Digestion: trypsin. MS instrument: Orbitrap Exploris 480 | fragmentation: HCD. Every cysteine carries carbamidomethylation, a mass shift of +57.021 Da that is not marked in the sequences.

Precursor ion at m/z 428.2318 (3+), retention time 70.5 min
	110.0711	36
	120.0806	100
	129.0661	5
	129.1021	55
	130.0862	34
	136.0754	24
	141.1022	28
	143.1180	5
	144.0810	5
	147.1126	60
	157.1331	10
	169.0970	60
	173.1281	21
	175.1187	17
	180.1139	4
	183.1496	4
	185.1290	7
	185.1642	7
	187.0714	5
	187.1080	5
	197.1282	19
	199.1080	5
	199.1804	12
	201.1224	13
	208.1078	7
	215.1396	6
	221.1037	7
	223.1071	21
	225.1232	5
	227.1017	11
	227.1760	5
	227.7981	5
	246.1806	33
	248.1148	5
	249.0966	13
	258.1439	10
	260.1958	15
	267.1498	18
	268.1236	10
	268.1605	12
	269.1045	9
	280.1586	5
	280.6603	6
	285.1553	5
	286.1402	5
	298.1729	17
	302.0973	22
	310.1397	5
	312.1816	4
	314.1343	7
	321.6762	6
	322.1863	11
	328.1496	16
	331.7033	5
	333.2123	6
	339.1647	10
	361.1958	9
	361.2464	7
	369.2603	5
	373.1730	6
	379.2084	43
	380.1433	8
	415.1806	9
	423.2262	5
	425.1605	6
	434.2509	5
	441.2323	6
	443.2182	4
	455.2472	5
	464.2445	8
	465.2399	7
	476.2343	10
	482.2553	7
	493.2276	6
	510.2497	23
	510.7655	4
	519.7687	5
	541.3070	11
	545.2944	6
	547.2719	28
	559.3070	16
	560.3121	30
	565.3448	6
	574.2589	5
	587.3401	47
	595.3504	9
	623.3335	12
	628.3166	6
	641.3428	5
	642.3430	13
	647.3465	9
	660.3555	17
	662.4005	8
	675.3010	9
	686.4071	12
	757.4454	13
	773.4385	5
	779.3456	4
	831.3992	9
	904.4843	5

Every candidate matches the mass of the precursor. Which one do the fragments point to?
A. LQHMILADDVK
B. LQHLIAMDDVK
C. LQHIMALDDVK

Candidate A. The b and y ions that match come to 10 for A, 5 for B and 7 for C.

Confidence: 99%
Fragment ions: 147.1126 = y1 | 246.1806 = y2 | 476.2343 = y4 | 547.2719 = y5 | 660.3555 = y6 | 773.4385 = y7 | 904.4843 = y8 | 379.2084 = b3 | 510.2497 = b4 | 623.3335 = b5 | 129.1021 = y1-H2O | 130.0862 = y1-NH3 | 642.3430 = y6-H2O | 321.6762 = y6-H2O 2+ | 225.1232 = b2-NH3 | 361.1958 = b3-H2O | 493.2276 = b4-NH3 | 482.2553 = a4 | 302.0973 = int. ADD | 415.1806 = int. LADD | 110.0711 = immonium H